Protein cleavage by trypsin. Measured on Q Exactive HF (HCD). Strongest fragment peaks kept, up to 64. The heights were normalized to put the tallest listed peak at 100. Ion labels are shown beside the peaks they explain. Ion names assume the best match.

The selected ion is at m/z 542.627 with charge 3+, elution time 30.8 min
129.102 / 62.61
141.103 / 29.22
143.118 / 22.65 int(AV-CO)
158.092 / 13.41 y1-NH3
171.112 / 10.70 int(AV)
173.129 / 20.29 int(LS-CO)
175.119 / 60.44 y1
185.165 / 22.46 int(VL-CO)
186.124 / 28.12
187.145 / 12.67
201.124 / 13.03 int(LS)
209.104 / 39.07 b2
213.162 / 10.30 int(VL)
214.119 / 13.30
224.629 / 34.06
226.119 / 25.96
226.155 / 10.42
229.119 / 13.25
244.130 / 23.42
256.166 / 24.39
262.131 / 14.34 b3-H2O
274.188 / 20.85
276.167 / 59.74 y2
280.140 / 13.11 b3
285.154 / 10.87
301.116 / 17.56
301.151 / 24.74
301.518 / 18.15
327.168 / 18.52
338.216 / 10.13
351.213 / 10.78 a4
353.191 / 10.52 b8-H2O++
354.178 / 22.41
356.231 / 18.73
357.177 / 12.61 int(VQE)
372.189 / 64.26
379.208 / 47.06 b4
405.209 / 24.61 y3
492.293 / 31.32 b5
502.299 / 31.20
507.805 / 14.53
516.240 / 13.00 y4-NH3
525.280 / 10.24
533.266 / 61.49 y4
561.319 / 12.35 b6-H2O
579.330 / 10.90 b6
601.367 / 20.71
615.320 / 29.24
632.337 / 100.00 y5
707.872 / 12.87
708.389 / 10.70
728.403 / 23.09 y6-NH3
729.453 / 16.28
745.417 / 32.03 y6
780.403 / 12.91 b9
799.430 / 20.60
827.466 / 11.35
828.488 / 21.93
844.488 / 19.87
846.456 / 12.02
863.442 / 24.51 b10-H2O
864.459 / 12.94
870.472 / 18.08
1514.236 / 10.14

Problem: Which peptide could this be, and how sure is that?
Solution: HAAVLSSGGTIVQETR (99%)